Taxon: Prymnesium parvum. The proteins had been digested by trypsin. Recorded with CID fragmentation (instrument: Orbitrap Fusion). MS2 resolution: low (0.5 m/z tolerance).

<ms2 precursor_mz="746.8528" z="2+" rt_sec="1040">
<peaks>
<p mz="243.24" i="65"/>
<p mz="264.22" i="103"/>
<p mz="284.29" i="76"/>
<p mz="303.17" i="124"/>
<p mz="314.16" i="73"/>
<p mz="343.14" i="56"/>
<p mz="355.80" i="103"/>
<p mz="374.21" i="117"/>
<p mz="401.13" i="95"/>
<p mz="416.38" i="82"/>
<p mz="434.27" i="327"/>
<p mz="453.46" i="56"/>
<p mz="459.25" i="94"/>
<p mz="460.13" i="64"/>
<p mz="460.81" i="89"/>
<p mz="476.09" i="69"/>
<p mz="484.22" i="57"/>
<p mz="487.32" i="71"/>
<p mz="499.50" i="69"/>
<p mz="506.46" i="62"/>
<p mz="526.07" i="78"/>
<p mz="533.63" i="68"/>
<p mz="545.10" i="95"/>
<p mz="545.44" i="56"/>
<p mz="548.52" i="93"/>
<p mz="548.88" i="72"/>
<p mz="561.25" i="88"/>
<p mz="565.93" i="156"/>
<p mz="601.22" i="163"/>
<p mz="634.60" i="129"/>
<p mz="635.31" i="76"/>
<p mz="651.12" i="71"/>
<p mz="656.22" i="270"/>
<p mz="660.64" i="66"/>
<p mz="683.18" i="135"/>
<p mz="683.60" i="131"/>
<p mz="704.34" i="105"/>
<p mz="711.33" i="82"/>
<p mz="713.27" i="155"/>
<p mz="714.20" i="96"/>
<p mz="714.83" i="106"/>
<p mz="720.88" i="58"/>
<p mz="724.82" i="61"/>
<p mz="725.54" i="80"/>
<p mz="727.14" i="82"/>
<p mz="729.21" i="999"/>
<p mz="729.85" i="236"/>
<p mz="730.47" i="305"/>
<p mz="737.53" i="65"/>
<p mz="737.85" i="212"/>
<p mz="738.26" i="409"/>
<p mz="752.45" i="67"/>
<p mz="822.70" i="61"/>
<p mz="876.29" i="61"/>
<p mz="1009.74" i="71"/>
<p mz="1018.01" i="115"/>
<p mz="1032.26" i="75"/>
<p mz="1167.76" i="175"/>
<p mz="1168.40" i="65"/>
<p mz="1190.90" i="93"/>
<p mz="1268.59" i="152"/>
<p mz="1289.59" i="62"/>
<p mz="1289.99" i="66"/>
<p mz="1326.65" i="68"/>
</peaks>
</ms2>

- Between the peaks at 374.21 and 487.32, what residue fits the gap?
  Gap 113.11: leucine or isoleucine (L/I), residue mass 113.08.

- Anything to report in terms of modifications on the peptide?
  Yes. Reportable: oxidation on M8.

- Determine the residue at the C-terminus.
  Lysine, K.

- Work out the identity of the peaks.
  303.17: y3 +VGK; 374.21: y4 +A; 487.32: y5 +L; 1167.76: y13; 1268.59: y14 +T; 484.22: b5; 1289.59: b14; 727.14: b8-H2O; 738.26: precursor-H2O 2+

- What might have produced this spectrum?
  SHTGTGGM[Oxidation]SSSLAVGK (near certain)

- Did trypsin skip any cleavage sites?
  No missed cleavages.

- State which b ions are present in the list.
  b5 and b14.